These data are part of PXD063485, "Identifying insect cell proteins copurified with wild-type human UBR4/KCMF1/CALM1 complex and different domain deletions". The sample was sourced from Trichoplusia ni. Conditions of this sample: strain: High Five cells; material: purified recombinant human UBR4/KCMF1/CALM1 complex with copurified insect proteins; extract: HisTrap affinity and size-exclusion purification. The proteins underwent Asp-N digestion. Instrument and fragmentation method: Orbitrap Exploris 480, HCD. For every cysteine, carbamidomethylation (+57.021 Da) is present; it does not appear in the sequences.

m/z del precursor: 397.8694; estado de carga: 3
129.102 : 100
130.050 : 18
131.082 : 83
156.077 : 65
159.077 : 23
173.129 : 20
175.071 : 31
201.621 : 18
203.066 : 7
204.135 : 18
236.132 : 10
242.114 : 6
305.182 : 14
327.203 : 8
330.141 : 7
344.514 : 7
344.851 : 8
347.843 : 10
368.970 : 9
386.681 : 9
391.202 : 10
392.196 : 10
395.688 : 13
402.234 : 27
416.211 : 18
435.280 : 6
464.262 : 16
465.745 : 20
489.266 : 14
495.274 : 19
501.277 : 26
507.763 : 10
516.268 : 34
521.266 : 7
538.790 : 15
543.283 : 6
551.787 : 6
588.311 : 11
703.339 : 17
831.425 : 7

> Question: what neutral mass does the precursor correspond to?
1190.586 Da, calculated as (m/z − 1.00728) × 3.

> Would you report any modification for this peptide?
Nope.

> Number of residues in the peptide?
It contains 11 residues.

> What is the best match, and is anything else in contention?
DSSREKSPTKG
Reliability: confident, 99%
Not ruled out: nothing close

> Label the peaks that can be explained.
204.135 = y2 | 305.182 = y3 | 402.234 = y4 | 201.621 = y4++ | 489.266 = y5 | 495.274 = y9++ | 538.790 = y10++ | 203.066 = b2 | 703.339 = b6 | 395.688 = b7++ | 236.132 = y5-H2O++ | 386.681 = b7-H2O++ | 175.071 = a2 | 392.196 = precursor-NH3+++ | 327.203 = internal PTK | 501.277 = internal SREK

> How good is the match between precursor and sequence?
The calculated m/z comes out at 397.8703, for an error of -2.3 ppm.

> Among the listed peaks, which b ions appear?
b2, b6 and b7.

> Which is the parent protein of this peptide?
Protein 4.1 homolog isoform X1 (LOC113494423, A0A7E5VJS5), residues 508 to 518.

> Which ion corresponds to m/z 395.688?
The ion b7++ accounts for m/z 395.688: the first 7 residues (DSSREKS), charge 2+.